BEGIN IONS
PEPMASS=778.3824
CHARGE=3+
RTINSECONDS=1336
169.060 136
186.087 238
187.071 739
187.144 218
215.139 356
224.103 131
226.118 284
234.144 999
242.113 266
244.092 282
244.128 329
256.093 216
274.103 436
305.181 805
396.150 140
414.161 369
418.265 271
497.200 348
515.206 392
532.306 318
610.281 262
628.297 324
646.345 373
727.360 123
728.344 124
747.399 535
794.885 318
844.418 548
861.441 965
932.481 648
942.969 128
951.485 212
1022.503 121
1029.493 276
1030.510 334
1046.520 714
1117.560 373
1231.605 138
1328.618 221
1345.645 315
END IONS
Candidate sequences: {"SGEGTTLVDKNNANANTNNLASK": "99%"}
Elemental formula: C93H157N31O39
Precursor mass error: -0.1 ppm
Share of listed intensity explained: 89%
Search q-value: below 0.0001
Protein: Uncharacterized protein (PTTT1_LOCUS9026, A0A8J9S419)
Position in protein: 361-383
Protein's organism: Phaeodactylum tricornutum
Measured neutral mass: 2332.125 Da
Marked peaks:
234.14 y2
305.18 y3
418.27 y4
532.31 y5
646.35 y6
747.40 y7
861.44 y8
932.48 y9
1046.52 y10
1117.56 y11
1231.61 y12
1345.65 y13
794.89 y15 2+
844.42 y16 2+
951.49 y18 2+
1030.51 y20 2+
274.10 b3
1029.49 y10-NH3
1328.62 y13-NH3
942.97 y18-NH3 2+
256.09 b3-H2O
414.16 b5-H2O
515.21 b6-H2O
628.30 b7-H2O
727.36 b8-H2O
728.34 b15-NH3 2+
169.06 internal GE-H2O
186.09 internal NA
187.07 internal GE
187.14 internal TL-CO
215.14 internal TL
244.09 internal GEG
244.13 internal DK

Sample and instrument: Organism(s): Phaeodactylum tricornutum. Experimental condition: material: cells. Protein digestion was performed with trypsin. Mass spectrometer: Q Exactive Plus.